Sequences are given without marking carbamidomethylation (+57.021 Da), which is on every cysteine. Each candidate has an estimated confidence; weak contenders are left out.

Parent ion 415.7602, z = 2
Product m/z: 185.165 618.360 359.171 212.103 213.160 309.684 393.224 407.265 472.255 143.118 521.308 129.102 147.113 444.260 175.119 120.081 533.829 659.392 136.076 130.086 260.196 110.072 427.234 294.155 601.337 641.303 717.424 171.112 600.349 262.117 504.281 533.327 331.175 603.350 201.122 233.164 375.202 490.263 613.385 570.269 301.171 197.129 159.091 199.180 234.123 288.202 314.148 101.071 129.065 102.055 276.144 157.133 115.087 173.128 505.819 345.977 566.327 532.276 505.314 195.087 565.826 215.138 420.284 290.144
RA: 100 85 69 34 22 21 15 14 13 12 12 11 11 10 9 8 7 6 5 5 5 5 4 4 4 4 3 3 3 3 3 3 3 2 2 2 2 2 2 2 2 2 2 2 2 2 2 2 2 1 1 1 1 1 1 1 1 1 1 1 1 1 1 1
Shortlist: {"IVPNFIK": 0.99}
Theoretical neutral mass: 829.5062 Da | Share of listed intensity explained: 76% | Source protein: LanC-like protein 2 (Lancl2, Q9JJK2) | Protein's organism: Mus musculus | Observed mass: 829.506 Da
Identified fragments: 120.08 (Imm-F), 129.10 (y1-H2O+), 130.09 (y1-NH3+), 147.11 (y1+), 185.17 (a2+), 197.13 (internal VP), 212.10 (internal PN), 213.16 (b2+), 234.12 (internal NF-CO), 260.20 (y2+), 262.12 (internal NF), 301.17 (y5-NH3++), 309.68 (y5++), 359.17 (internal PNF), 375.20 (internal NFI), 407.27 (y3+), 472.26 (internal PNFI), 504.28 (y4-NH3+), 521.31 (y4+), 601.34 (y5-NH3+), 618.36 (y5+), 717.42 (y6+)

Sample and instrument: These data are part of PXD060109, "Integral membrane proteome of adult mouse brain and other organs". Sampled organism(s): Mus musculus. Proteins were cut into peptides with trypsin.